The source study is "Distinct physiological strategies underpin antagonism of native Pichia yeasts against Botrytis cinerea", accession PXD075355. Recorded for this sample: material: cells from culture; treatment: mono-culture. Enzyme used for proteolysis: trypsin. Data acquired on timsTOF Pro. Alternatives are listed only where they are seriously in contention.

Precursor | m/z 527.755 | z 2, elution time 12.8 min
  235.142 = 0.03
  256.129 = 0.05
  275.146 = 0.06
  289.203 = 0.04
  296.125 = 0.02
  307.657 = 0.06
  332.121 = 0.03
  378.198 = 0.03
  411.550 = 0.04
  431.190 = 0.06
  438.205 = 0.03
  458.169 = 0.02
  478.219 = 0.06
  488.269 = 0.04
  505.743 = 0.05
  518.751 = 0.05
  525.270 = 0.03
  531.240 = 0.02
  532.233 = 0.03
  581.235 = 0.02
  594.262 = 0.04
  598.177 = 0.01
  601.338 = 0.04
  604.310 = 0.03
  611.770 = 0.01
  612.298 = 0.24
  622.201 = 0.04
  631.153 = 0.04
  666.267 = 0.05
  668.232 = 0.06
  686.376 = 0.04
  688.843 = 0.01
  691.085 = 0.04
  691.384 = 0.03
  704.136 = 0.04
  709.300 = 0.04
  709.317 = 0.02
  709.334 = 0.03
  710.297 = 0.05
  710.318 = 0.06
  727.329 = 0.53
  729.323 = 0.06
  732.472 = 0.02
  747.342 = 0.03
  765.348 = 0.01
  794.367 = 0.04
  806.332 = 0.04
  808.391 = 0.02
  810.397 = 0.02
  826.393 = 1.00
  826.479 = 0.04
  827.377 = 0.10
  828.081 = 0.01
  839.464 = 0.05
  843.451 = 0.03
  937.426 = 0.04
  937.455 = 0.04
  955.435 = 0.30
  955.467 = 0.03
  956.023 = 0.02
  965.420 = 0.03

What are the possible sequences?
* VEVDSFSGSK, probability 99%

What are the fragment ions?
- 378.198: y4
- 525.270: y5
- 612.298: y6
- 727.329: y7
- 826.393: y8
- 955.435: y9
- 478.219: y9^2
- 709.317: y7-H2O
- 710.297: y7-NH3
- 808.391: y8-H2O
- 937.426: y9-H2O
- 518.751: parent-H2O^2

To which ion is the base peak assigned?
What appears at m/z 826.393 is y8, namely the last 8 residues (VDSFSGSK), charge 1+.

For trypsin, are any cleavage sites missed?
No.

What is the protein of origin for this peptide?
Ribosomal 60S subunit protein L24B (DAPK24_024280, A0AAV5R4R5, Pichia kluyveri), residues 3 to 12.

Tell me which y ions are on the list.
y4, y5, y6, y7, y8 and y9.